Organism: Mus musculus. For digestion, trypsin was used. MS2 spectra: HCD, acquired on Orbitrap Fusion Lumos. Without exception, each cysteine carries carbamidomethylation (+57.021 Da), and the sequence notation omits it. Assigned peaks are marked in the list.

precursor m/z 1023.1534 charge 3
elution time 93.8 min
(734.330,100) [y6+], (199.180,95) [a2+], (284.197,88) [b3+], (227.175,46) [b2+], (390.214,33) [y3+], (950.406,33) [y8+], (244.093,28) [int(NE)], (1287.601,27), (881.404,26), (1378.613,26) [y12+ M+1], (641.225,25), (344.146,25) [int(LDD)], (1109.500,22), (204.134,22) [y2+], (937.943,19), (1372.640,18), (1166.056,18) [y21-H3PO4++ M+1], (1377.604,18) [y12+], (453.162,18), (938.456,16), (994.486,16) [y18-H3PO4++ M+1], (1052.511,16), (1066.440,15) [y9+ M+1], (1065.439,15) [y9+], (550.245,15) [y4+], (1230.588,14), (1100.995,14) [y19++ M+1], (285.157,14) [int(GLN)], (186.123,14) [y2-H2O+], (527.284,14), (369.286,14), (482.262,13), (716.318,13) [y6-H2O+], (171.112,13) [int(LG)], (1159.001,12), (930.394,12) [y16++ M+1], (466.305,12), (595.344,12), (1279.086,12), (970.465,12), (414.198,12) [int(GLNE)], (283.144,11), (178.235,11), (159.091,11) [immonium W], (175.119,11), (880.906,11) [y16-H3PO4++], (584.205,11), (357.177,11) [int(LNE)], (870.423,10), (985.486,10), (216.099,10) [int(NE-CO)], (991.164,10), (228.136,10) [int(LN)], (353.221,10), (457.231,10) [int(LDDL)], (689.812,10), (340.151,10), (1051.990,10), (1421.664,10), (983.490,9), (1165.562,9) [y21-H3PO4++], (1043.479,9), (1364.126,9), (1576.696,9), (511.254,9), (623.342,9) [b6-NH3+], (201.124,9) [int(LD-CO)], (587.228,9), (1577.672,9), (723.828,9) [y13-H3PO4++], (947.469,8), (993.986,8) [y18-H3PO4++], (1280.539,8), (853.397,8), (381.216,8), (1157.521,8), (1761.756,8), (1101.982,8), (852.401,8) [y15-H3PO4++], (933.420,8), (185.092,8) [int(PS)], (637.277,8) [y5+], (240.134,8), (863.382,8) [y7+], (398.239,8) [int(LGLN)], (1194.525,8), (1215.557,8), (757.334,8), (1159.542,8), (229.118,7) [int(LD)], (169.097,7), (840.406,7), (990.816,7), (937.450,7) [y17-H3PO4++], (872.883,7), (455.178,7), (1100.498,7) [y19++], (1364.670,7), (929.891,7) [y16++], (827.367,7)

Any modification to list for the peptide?
Yes, specifically phosphorylation on S15.

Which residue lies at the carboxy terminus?
It is lysine (K).

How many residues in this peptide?
27 residues long.

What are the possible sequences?
1) LLGLNELDDLLGKES[Phospho]PSKDSEPSCWGK - 0.98